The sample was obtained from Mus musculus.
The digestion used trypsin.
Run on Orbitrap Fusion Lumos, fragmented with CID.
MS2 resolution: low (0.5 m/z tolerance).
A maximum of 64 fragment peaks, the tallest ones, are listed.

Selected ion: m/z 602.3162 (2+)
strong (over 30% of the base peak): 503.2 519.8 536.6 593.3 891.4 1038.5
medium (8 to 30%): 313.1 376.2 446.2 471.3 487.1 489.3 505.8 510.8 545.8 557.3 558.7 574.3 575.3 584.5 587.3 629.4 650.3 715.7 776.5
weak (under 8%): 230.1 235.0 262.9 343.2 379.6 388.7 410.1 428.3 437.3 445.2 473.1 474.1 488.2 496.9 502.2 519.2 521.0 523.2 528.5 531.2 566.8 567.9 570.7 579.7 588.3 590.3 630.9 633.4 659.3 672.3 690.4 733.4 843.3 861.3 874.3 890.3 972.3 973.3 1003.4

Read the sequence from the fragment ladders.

The precursor sits at m/z 602.3162 with charge 2+, so the neutral mass is 1202.618 Da.

y ions: C-terminus first, starting mass water plus a proton (19.018):
y2 313.1: +294.1 = a gap (could be F + F, or F + M(+15.99), or M + Y, or M(+15.99) + M(+15.99), in either order)
y(n) 733.4: +420.3 = an unassigned stretch
y(n) 861.3: +127.9 = Q
Last y ion to whole peptide (MH+): 342.3 = L/I with the terminal +229.16

We read the b series from the N-terminus, starting from a proton (1.007):
b1 343.2: +342.2 = L/I with the terminal +229.16
b2 471.3: +128.1 = Q
b4 629.4: +158.1 = a gap (could be A + S, or G + T, in either order)
b5 776.5: +147.1 = F
b6 891.4: +114.9 = D
b7 1038.5: +147.1 = F
From the last b ion to the whole peptide (MH+, less water): 147.1 = F

These singly charged ions give only part of the sequence: (tmt)-LQ[gap 158.1]FDFF. L stands for leucine or isoleucine, which have the same mass.

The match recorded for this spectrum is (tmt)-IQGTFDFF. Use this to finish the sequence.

158.1 = GT (calculated 158.069)
Calculated mass 1202.617 Da; observed 1202.618 Da.

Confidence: high, 99%
Identified fragments: 313.1 [y2] | 343.2 [b1] | 410.1 [y3-H2O] | 471.3 [b2] | 557.3 [y4-H2O] | 593.3 [parent-H2O++] | 629.4 [b4] | 733.4 [y6] | 776.5 [b5] | 843.3 [y7-H2O] | 861.3 [y7] | 891.4 [b6] | 1038.5 [b7]